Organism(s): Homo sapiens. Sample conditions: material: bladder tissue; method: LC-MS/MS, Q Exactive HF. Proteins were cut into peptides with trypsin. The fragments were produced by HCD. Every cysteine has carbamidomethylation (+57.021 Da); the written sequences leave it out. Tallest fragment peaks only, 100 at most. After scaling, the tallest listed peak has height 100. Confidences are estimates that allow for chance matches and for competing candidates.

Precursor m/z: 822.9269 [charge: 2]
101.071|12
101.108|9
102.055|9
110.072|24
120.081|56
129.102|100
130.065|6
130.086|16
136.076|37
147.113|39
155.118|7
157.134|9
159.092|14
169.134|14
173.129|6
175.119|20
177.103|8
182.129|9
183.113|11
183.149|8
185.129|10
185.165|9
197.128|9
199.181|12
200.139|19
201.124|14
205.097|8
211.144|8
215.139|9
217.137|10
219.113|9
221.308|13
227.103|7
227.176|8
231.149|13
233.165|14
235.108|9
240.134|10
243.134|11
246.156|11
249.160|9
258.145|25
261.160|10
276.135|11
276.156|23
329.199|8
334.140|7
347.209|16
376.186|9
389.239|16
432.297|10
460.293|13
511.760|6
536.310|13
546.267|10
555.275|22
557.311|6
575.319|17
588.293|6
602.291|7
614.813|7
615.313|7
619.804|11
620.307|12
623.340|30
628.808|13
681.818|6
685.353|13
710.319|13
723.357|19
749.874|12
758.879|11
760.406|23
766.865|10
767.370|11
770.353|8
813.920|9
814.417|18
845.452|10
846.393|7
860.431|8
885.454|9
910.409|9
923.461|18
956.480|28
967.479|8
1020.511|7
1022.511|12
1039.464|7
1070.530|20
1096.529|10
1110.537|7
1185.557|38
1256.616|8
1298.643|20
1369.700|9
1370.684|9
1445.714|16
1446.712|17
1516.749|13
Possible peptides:
* KAFLDFYHSFLEK (prob. 99%)
Calculated mass: 1643.8348 Da; Precursor error: +2.7 ppm; Protein's organism: Homo sapiens; Observed mass: 1643.839 Da
Fragment annotation:
  101.108 a1
  102.055 immonium E
  110.072 immonium H
  120.081 immonium F
  129.102 y1-H2O
  130.086 y1-NH3
  136.076 immonium Y
  147.113 y1
  182.129 b2-H2O
  183.113 b2-NH3
  200.139 b2
  215.139 internal LE-CO
  219.113 internal AF
  233.165 internal FL-CO
  235.108 internal SF
  243.134 internal LE
  258.145 y2-H2O
  261.160 internal FL
  276.156 y2
  329.199 b3-H2O
  347.209 b3
  376.186 internal FLD
  389.239 y3
  432.297 a4
  460.293 b4
  511.760 b8 2+
  536.310 y4
  546.267 b9-H2O 2+
  555.275 b9 2+
  557.311 b5-H2O
  575.319 b5
  619.804 b10-H2O 2+
  620.307 b10-H2O 2+ M+1
  623.340 y5
  628.808 b10 2+
  685.353 b11 2+
  723.357 y11 2+
  749.874 b12 2+
  758.879 y12 2+
  760.406 y6
  813.920 p-H2O 2+
  814.417 p-NH3 2+
  885.454 b7
  923.461 y7
  1022.511 b8
  1070.530 y8
  1185.557 y9
  1256.616 b10
  1298.643 y10
  1369.700 b11
  1445.714 y11
  1446.712 y11 M+1
  1516.749 y12